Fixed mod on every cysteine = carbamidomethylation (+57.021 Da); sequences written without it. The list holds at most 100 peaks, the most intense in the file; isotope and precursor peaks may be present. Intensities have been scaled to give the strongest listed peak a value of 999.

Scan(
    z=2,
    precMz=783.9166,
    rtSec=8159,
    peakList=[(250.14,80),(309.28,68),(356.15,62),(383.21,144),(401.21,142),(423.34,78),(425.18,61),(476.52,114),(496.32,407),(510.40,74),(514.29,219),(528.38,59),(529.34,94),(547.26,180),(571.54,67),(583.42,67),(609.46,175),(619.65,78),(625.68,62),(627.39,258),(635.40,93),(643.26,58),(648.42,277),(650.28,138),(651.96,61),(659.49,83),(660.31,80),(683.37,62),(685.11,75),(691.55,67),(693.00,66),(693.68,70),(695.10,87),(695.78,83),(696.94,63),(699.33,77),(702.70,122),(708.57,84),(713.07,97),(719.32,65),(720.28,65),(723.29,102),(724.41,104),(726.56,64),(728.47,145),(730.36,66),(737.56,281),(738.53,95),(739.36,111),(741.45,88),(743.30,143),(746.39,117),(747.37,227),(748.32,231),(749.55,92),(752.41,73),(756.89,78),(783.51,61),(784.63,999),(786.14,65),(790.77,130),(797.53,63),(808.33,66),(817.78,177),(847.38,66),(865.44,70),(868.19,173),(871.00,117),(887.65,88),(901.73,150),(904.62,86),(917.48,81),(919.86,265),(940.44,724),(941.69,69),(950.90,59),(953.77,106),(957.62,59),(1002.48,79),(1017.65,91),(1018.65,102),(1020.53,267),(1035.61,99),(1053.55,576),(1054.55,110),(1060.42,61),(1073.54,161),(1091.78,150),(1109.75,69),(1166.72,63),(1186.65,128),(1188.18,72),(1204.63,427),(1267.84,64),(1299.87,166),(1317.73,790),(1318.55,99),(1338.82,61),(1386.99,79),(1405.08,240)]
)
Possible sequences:
* DLATILYETALLSSG (0.99)
Mods: none
Molecular formula: C70H115N15O25
Share of listed intensity explained: 39%
Bonds covered: 8 of 14
From protein: Heat shock protein 90 homolog (swo1, P41887)
Protein's organism: Schizosaccharomyces pombe
Precursor neutral mass: 1565.819 Da
Stretches of unproven order: D1-L2, A3-T4, Y7-E8, A10-L11, S13-G15
Labelled peaks: 250.14: y3, 383.21: b4-H2O, 401.21: b4, 496.32: b5-H2O, 514.29: b5, 529.34: y6-H2O, 547.26: y6, 609.46: b6-H2O, 627.39: b6, 648.42: y7, 940.44: y9, 1002.48: b9-H2O, 1020.53: b9, 1053.55: y10, 1054.55: y10 M+1, 1073.54: b10-H2O, 1166.72: y11, 1186.65: b11-H2O, 1204.63: b11, 1317.73: b12, 1318.55: b12 M+1, 1338.82: y13

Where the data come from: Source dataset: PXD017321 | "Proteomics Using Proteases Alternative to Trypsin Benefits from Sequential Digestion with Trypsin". This sample is of Schizosaccharomyces pombe OY26 origin. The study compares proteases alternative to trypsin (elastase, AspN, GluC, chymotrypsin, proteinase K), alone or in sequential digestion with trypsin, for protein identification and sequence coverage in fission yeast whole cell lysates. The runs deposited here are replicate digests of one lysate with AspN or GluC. The peptides result from digestion with Asp-N. These are CID spectra acquired on LTQ Orbitrap Elite. Fragment masses are of low resolution, good to about 0.5 m/z.